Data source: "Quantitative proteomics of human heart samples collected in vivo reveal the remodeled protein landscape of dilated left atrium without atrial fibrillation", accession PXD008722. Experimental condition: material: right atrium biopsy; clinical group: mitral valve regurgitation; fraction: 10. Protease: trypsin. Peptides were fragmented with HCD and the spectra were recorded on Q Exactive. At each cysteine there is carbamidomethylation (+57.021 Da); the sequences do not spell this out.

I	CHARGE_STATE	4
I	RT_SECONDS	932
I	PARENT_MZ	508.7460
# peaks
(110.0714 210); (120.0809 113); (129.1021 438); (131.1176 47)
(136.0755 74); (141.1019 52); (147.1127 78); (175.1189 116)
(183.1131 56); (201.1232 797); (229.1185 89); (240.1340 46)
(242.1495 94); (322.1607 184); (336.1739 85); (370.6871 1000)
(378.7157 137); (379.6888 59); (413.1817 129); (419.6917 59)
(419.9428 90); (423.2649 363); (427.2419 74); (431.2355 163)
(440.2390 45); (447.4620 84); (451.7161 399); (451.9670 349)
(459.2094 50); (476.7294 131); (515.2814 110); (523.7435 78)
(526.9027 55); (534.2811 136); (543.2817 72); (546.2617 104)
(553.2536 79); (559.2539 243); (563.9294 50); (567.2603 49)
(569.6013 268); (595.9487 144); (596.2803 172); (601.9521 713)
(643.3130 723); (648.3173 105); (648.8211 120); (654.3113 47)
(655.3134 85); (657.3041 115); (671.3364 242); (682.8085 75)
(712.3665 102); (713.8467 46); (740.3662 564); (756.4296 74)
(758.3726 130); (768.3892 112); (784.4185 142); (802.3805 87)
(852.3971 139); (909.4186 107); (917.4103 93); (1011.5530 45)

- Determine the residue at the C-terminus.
  K, that is, lysine.

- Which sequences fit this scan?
  DLPWRPAEDGHSHACRK
Assignment confidence: confident

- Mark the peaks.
  m/z 147.1127: y1
m/z 534.2811: y4
m/z 671.3364: y5
m/z 336.1739: y5^2
m/z 758.3726: y6
m/z 379.6888: y6^2
m/z 476.7294: y8^2
m/z 682.8085: y12^2
m/z 569.6013: y14^3
m/z 601.9521: y15^3
m/z 451.7161: y15^4
m/z 229.1185: b2
m/z 129.1021: y1-H2O
m/z 654.3113: y5-NH3
m/z 740.3662: y6-H2O
m/z 370.6871: y6-H2O^2
m/z 201.1232: a2
m/z 440.2390: int PWR
m/z 110.0714: imm H
m/z 451.9670: y15^4 iso1